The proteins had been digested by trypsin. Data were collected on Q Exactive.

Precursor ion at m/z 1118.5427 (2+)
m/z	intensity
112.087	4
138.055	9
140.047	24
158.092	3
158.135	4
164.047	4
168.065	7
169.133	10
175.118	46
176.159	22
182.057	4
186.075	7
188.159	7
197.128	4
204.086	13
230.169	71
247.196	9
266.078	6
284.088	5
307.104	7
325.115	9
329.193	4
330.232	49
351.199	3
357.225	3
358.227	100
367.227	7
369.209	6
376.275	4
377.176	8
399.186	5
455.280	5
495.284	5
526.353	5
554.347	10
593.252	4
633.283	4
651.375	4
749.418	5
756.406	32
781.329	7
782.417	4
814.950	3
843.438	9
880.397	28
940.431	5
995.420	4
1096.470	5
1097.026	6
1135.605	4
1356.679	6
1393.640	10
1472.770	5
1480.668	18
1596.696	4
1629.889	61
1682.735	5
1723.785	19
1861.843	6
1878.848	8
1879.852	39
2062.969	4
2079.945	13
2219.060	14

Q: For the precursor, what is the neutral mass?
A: Take the m/z, subtract 1.00728, multiply what remains by 2, and you get 2235.071 Da.

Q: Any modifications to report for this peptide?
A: The answer is yes: a TMT 6/10/11-plex tag on the N-terminus.

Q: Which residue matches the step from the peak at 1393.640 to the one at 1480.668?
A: Gap of 87.028 observed, consistent with residue mass 87.032 for serine (S).

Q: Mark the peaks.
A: 175.118 (y1), 377.176 (y3), 593.252 (y5), 781.329 (y7), 880.397 (y8), 995.420 (y9), 1096.470 (y10), 1393.640 (y13), 1480.668 (y14), 1682.735 (y16), 1878.848 (y18), 358.227 (b1), 455.280 (b2), 554.347 (b3), 756.406 (b5), 843.438 (b6), 1356.679 (b11), 158.092 (y1-NH3), 330.232 (a1), 526.353 (a3), 169.133 (int PV-CO), 197.128 (int PV), 399.186 (int PVSD), 112.087 (imm. R-NH3), 230.169 (intact tag)

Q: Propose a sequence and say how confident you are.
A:
#1 [+229.1629]-QPVSDSPTVTDVSTSESDR - 0.99

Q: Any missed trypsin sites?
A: None present.